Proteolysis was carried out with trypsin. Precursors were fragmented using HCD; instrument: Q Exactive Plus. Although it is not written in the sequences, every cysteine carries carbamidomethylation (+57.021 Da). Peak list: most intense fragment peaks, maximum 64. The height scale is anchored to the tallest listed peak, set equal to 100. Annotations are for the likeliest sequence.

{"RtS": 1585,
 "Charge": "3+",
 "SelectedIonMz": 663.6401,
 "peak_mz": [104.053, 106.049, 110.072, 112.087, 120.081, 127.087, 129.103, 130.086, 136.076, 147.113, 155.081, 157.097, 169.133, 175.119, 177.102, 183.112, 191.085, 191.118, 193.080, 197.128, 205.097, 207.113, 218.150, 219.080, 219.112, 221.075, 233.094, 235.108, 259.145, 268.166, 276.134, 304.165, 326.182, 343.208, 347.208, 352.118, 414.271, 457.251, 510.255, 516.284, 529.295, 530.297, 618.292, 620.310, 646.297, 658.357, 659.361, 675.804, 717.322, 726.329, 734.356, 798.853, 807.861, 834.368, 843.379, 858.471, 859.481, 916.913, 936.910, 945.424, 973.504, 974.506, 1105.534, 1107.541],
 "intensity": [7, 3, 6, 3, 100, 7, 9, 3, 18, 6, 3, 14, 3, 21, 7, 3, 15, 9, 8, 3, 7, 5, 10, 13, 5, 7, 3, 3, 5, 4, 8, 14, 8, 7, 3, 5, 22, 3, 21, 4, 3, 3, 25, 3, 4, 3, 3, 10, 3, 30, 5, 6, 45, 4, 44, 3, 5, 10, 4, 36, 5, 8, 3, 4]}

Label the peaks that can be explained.
175.119 → y1
343.208 → y3
457.251 → y4
620.310 → y5
734.356 → y6
510.255 → y8²⁺
618.292 → y10²⁺
675.804 → y11²⁺
726.329 → y12²⁺
807.861 → y13²⁺
843.379 → y14²⁺
916.913 → y15²⁺
945.424 → y16²⁺
157.097 → b2
304.165 → b3
326.182 → y3-NH3
798.853 → y13-H2O²⁺
834.368 → y14-H2O²⁺
936.910 → y16-NH3²⁺
129.103 → a2
177.102 → int GF-CO
191.118 → int FA-CO
205.097 → int GF
207.113 → int AY-CO
219.112 → int FA
235.108 → int AY
276.134 → int GFA
112.087 → R-NH3 immonium
120.081 → F immonium
136.076 → Y immonium

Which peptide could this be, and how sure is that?
  VGFAYTDTDRENYNPAR - 0.99